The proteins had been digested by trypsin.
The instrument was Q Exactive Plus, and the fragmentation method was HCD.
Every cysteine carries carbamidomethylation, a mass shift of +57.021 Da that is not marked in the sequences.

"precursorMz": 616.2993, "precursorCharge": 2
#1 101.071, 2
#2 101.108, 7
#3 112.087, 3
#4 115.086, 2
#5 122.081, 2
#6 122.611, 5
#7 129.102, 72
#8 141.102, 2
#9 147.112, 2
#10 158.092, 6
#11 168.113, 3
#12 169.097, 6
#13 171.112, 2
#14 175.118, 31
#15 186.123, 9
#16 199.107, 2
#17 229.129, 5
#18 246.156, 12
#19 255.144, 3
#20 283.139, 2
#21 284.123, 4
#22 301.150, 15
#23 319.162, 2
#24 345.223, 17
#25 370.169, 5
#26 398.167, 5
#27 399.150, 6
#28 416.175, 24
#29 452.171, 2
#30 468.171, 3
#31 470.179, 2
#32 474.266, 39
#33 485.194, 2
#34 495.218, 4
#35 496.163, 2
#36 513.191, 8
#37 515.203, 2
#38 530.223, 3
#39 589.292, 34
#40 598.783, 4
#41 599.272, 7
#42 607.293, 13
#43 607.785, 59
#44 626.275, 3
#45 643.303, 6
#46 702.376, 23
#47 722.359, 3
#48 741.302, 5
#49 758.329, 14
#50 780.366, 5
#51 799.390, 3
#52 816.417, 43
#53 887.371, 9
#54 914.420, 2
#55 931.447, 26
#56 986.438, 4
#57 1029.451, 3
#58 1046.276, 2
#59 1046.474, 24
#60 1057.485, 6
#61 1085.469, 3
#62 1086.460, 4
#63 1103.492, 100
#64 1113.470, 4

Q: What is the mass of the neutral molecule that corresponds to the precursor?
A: It comes to 1230.584 Da, via (m/z − 1.00728) × 2.

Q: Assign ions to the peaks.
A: 175.118 = y(1) +R; 246.156 = y(2) +A; 345.223 = y(3) +V; 474.266 = y(4) +E; 589.292 = y(5) +D; 702.376 = y(6) +L; 816.417 = y(7) +N; 931.447 = y(8) +D; 1046.474 = y(9) +D; 1103.492 = y(10) +G; 186.123 = b(2) +KG; 301.150 = b(3) +D; 416.175 = b(4) +D; 530.223 = b(5) +N; 643.303 = b(6) +L; 758.329 = b(7) +D; 887.371 = b(8) +E; 986.438 = b(9) +V; 1057.485 = b(10) +A; 158.092 = y(1)-NH3; 229.129 = y(2)-NH3; 799.390 = y(7)-NH3; 914.420 = y(8)-NH3; 1029.451 = y(9)-NH3; 1086.460 = y(10)-NH3; 168.113 = b(2)-H2O; 169.097 = b(2)-NH3; 283.139 = b(3)-H2O; 284.123 = b(3)-NH3; 398.167 = b(4)-H2O; 399.150 = b(4)-NH3; 513.191 = b(5)-NH3; 626.275 = b(6)-NH3; 741.302 = b(7)-NH3; 101.108 = a(1); 607.293 = parent-H2O 2+; 607.785 = parent-NH3 2+; 171.112 = internal VA; 112.087 = Imm-R-NH3

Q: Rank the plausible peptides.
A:
1) KGDDNLDEVAR (0.99)

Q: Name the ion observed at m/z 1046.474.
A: It is y(9) at m/z 1046.474: the last 9 residues (DDNLDEVAR), charge 1+.